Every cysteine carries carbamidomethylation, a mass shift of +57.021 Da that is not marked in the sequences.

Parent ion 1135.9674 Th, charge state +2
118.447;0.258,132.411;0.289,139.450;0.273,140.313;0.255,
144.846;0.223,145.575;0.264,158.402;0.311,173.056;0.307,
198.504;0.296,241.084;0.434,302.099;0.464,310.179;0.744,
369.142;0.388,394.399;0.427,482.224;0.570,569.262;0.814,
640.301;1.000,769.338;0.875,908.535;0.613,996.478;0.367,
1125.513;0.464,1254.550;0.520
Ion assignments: {"310.18": "y2", "482.22": "y4", "569.26": "y5", "640.30": "y6", "769.34": "y7", "996.48": "y9", "1125.51": "y10", "1254.55": "y11", "173.06": "b2", "302.10": "b3"}
Likeliest peptide: GDEEAEEEQEENLEASGDYK [99%]
Elemental formula: C91H135N23O45
Monoisotopic mass: 2269.8982 Da
Precursor error: +9.7 ppm
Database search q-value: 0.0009
Protein: X-ray repair cross-complementing protein 6 (XRCC6, P12956)
Species: Homo sapiens
Measured neutral mass: 2269.920 Da
Peptide ends: one end was not made by the enzyme

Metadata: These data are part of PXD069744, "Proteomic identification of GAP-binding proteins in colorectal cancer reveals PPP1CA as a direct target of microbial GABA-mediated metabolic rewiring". organism=Homo sapiens. Digestion protease: trypsin. The spectra come from Orbitrap Fusion Lumos, and fragmentation was by HCD.